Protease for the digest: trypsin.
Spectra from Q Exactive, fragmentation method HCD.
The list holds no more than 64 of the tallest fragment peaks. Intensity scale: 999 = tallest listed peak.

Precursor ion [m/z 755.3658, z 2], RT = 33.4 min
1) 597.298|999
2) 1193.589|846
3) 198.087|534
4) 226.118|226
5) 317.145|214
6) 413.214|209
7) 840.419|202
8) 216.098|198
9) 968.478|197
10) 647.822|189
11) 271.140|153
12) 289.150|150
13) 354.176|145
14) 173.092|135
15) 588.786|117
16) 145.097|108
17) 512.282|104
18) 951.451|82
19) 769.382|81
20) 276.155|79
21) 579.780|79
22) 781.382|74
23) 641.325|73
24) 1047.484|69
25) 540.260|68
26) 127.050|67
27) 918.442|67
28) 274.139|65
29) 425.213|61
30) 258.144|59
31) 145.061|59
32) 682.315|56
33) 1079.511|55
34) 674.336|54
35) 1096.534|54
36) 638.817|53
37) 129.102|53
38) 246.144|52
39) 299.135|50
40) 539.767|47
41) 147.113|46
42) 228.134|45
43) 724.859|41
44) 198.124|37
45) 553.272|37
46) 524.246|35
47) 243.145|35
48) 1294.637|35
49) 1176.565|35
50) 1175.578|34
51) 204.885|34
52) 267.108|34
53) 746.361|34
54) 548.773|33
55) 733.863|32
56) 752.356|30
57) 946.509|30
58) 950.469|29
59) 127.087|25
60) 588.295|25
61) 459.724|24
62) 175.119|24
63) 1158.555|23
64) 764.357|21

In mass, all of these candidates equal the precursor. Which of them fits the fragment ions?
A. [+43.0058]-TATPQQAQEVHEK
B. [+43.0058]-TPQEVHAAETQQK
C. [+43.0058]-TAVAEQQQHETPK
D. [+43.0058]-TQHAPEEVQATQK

Select A ([+43.0058]-TATPQQAQEVHEK). In terms of matched b and y ions, the counts are 18 for A, 3 for B, 6 for C and 3 for D.

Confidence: 90%
Annotation: 597.298 y10++ | 1193.589 y10 | 198.087 b2-H2O | 226.118 internal PQ | 317.145 b3 | 413.214 y3 | 840.419 y7 | 216.098 b2 | 968.478 y8 | 647.822 y11++ | 289.150 a3 | 354.176 internal PQQ | 173.092 internal AT | 588.786 y10-NH3++ | 145.097 internal AT-CO | 512.282 y4 | 951.451 y8-NH3 | 769.382 y6 | 276.155 y2 | 641.325 y5 | 540.260 y9-NH3++ | 425.213 internal PQQA | 258.144 y2-H2O | 145.061 b1 | 682.315 b12++ | 1079.511 b10-H2O | 674.336 y12-H2O++ | 1096.534 y9 | 638.817 y11-H2O++ | 129.102 y1-H2O | 299.135 b3-H2O | 539.767 y9-H2O++ | 147.113 y1 | 198.124 internal PQ-CO | 553.272 internal PQQAQ | 524.246 b5-H2O | 1294.637 y11 | 1176.565 y10-NH3 | 1175.578 y10-H2O | 267.108 internal HE | 746.361 precursor-H2O++ | 548.773 y9++ | 752.356 y6-NH3 | 950.469 y8-H2O | 588.295 y10-H2O++